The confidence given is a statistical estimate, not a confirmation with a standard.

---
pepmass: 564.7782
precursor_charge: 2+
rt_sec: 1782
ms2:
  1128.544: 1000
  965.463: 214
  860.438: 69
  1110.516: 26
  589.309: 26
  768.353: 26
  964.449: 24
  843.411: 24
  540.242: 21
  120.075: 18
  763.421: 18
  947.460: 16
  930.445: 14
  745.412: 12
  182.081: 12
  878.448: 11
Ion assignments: 182.081: y1; 540.242: y4; 768.353: y6; 589.309: b5; 745.412: b6; 860.438: b7; 964.449: y8-NH3; 843.411: b7-NH3; 930.445: b8-NH3; 1128.544: p
Sequence: FGRIDRDSY
Chance of being right: 99%
Other contenders: none
Molecular formula: C49H73N15O16 | Error: +5.2 ppm | Intensity explained: 80% | Cleavages seen: 5 of 8 | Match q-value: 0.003 | Observed mass: 1127.542 Da | Residues the ladder does not order: F1-R3, I4-D5

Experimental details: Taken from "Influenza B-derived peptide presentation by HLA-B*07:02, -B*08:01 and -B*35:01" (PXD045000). The sample was obtained from Homo sapiens. Conditions of this sample: strain: C1R.B*35:01; material: B-lymphoblastoid cells; genotype: transfected with HLA-B*35:01; treatment: uninfected; extract: HLA class I peptides immunopurified with W6/32 antibody; fraction: pool 3. Digestion enzyme: none used. The instrument used was Q Exactive.